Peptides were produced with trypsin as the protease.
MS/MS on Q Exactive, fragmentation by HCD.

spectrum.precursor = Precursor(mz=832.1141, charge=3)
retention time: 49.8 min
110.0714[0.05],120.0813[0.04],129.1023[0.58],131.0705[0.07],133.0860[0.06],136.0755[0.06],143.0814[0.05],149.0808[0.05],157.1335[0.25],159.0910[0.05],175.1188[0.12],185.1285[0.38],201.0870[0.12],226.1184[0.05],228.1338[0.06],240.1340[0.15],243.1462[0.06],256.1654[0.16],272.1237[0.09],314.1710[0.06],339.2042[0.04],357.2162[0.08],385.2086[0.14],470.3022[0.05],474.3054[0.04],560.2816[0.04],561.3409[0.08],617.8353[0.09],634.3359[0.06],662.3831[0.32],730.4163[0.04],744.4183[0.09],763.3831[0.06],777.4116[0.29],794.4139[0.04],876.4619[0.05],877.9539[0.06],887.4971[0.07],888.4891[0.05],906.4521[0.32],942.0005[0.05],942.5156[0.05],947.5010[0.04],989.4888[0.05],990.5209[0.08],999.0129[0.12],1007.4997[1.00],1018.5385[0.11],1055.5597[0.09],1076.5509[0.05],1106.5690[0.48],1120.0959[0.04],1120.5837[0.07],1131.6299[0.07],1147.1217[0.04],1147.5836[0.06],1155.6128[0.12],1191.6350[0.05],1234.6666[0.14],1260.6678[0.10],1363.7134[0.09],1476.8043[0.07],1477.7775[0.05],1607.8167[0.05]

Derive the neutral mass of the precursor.
Evaluating 3 × (m/z − 1.00728) gives 2493.320 Da.

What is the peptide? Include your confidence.
LAAELNKFMLEKVTEDTSSVLR (prob. 99%)

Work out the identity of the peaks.
120.0813 F immonium, 143.0814 internal AA, 157.1335 a2, 175.1188 y1, 185.1285 b2, 201.0870 internal AE, 228.1338 internal LN, 243.1462 internal NK, 256.1654 b3, 272.1237 internal AAE, 314.1710 internal AEL, 357.2162 a4, 385.2086 b4, 474.3054 y4, 561.3409 y5, 617.8353 y11^2, 662.3831 y6, 744.4183 b13^2, 777.4116 y7, 794.4139 y21^3, 877.9539 y15^2, 887.4971 b8, 906.4521 y8, 942.0005 y16^2, 989.4888 y9-H2O, 999.0129 y17^2, 1007.4997 y9, 1018.5385 b9, 1055.5597 y18^2, 1106.5690 y10, 1120.0959 y19^2, 1131.6299 b10, 1155.6128 y20^2, 1234.6666 y11, 1260.6678 b11, 1363.7134 y12, 1476.8043 y13, 1607.8167 y14